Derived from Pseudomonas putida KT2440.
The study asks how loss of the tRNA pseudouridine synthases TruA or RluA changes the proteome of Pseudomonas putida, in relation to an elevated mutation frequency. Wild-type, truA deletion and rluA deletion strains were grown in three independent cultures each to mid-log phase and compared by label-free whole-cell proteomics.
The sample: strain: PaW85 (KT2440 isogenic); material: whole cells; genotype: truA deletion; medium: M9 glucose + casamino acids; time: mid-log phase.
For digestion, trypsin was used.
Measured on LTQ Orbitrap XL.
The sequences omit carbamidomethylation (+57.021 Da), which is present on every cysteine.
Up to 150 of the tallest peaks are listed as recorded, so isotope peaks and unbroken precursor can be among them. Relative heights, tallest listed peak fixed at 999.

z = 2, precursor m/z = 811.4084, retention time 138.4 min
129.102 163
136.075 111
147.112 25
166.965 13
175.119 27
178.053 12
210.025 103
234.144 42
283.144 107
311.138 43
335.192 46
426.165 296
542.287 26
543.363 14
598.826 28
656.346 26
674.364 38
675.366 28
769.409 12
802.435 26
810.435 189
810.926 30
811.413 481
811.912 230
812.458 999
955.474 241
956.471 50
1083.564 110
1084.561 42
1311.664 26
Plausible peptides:
1. YFDIKGEYTGLTSK (confident)
Modified residues: none | Calculated mass: 1620.8035 Da | Error: -0.8 ppm | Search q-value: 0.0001 | Source protein: 4-hydroxyphenylpyruvate dioxygenase (hpd, Q88HC7) | Neutral mass: 1620.802 Da | Stretches of unproven order: Y1-F2, G6-E7, Y8-L11
What each peak is:
m/z 147.112: y1
m/z 234.144: y2
m/z 335.192: y3
m/z 769.409: y7
m/z 955.474: y9
m/z 1083.564: y10
m/z 542.287: y10 2+
m/z 598.826: y11 2+
m/z 1311.664: y12
m/z 656.346: y12 2+
m/z 311.138: b2
m/z 426.165: b3
m/z 129.102: y1-H2O
m/z 283.144: a2
m/z 136.075: immonium Y
m/z 956.471: y9 iso1
m/z 1084.561: y10 iso1